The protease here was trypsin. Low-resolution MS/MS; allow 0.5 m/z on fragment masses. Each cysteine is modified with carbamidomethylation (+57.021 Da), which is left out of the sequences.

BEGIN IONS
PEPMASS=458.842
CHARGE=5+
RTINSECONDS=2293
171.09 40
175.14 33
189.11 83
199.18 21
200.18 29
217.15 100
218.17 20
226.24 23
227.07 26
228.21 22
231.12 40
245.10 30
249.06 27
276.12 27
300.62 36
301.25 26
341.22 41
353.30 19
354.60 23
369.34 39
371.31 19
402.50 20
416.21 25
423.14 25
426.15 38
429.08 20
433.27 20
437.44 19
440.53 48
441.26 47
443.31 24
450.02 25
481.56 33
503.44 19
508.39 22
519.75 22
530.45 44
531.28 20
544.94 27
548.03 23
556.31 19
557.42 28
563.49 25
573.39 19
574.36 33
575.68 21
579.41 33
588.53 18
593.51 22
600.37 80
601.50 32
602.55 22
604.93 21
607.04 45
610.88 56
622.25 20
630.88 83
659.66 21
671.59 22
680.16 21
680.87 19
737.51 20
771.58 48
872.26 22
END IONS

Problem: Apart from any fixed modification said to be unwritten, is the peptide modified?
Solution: No, nothing to report.

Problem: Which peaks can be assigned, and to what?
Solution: 600.37 (y5), 737.51 (y6 +H), 530.45 (y9^2+ +PPK), 481.56 (y12^3+ +RPE), 872.26 (y15^2+ +TSL), 610.88 (y16^3+ +S), 217.15 (b2 +SE), 189.11 (a2), 433.27 (y7^2+ or a4), 503.44 (y4 or b9^2+), 601.50 (y5 M+1)

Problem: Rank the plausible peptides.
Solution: SEPFSTSLRPEPPKHPENIK
Probability correct: 0.99
Lower-ranked matches: nothing close